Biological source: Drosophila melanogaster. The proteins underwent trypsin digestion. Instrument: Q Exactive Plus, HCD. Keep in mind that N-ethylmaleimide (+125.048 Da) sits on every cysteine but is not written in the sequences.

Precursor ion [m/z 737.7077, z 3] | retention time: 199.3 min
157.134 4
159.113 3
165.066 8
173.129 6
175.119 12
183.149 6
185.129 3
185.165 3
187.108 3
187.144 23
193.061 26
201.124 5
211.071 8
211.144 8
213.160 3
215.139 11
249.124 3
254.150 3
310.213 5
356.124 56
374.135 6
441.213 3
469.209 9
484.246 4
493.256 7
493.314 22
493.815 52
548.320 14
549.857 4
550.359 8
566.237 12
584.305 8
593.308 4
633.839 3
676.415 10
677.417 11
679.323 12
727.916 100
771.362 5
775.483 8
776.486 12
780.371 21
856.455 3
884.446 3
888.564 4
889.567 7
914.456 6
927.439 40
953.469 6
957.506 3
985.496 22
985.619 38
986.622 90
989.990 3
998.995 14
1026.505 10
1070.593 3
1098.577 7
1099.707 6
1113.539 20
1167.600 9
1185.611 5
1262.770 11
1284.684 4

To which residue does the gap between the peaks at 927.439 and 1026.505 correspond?
Here the gap is 99.066, a match for valine (V) with its residue mass of 99.068.

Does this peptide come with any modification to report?
No reportable modification.

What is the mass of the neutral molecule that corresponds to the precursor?
2210.101 Da [(m/z − 1.00728) × 3].

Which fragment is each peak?
175.119 y1+; 187.144 a2+; 215.139 b2+; 484.246 b9-H2O++; 493.256 b9++; 566.237 y3+; 584.305 b11-H2O++; 593.308 b11++; 633.839 b12-H2O++; 679.323 y4+; 780.371 y5+; 914.456 b8+; 927.439 y6+; 957.506 a9+; 985.496 b9+; 989.990 y16-H2O++; 998.995 y16++; 1026.505 y7+; 1098.577 b10+; 1113.539 y8+; 1167.600 b11-H2O+; 1185.611 b11+; 1284.684 b12+

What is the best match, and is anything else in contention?
TLSERTPEAISVFTLYCR (0.99)

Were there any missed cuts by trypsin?
The chain stayed uncut after R5, which makes 1.

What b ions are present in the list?
b2, b8, b9, b10, b11 and b12.

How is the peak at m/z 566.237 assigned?
m/z 566.237 is identified as y3+, representing the last 3 residues (YCR), charge 1+.